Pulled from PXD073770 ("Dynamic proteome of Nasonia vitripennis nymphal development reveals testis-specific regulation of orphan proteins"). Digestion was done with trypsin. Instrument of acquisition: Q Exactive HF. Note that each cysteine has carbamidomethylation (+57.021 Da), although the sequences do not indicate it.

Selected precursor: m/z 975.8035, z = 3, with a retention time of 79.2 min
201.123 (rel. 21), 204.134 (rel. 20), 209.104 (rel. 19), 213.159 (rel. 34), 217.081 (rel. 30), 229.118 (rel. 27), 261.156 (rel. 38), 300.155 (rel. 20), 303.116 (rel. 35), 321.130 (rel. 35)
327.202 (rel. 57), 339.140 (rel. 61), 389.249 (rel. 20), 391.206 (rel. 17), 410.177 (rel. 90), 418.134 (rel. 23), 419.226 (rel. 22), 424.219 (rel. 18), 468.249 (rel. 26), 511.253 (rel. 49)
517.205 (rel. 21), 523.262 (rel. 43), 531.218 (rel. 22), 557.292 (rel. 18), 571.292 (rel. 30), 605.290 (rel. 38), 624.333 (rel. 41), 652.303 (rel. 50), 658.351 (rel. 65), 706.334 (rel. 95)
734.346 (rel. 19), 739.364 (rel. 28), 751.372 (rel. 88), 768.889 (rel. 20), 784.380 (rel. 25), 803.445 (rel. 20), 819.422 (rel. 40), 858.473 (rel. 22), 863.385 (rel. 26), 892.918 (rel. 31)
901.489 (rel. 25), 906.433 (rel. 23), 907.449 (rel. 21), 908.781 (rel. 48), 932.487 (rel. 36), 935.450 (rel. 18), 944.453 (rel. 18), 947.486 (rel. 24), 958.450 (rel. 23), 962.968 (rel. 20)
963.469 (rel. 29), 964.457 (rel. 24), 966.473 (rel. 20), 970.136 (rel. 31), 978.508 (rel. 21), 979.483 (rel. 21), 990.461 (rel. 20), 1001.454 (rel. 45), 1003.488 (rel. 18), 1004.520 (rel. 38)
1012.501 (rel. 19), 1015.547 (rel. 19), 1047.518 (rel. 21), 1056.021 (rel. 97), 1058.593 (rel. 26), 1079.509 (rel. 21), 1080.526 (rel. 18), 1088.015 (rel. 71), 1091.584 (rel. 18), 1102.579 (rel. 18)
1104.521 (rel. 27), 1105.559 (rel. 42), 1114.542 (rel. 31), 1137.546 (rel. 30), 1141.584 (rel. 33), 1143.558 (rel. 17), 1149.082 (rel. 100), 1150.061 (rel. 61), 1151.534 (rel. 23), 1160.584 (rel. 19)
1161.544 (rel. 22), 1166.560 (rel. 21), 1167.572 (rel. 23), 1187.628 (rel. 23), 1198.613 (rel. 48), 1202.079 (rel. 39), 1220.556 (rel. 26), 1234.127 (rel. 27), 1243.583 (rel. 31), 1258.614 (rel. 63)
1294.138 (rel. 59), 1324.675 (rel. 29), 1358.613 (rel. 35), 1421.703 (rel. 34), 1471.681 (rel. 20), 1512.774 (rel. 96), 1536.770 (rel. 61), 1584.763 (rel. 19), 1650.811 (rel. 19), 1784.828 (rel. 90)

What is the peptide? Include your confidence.
NSHAIEVPVGHPSEIDEIFDDISYNK
Reliability: secure, 99%

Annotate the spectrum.
mz,ion
261.156,y2
321.130,b3-H2O
339.140,b3
391.206,internal PVGH
410.177,b4
424.219,y3
511.253,y4
523.262,b5
571.292,b11^2
624.333,y5
652.303,b6
734.346,b7-NH3
739.364,y6
751.372,b7
892.918,y15^2
906.433,b17^2
908.781,y24^3
947.486,b9
962.968,b18^2
963.469,b18^2 13C
970.136,p-NH3^3
1001.454,y8
1004.520,b10
1079.509,y19-NH3^2
1088.015,y19^2
1114.542,y9
1137.546,y20^2
1141.584,b11
1151.534,b21^2
1202.079,y21^2
1243.583,y10
1258.614,y22^2
1294.138,y23^2
1358.613,y11
1471.681,y12
1784.828,y15